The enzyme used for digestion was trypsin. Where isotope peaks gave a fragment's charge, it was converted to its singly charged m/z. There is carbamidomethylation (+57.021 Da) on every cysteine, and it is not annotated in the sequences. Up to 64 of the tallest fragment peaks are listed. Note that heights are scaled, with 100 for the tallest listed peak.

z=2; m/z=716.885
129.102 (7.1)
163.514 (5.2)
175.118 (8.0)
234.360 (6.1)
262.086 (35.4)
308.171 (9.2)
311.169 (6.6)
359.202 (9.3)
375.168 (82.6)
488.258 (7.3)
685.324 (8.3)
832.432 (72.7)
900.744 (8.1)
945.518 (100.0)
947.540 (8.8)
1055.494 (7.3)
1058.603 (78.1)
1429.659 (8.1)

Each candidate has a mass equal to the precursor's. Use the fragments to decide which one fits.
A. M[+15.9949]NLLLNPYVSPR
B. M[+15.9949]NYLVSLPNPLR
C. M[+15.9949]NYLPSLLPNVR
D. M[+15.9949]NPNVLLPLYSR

Answer: A

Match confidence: 0.99
Identified fragments: y1 = 175.118, b2 = 262.086, y3 = 359.202, b3 = 375.168, b4 = 488.258, y7 = 832.432, y8 = 945.518, y9 = 1058.603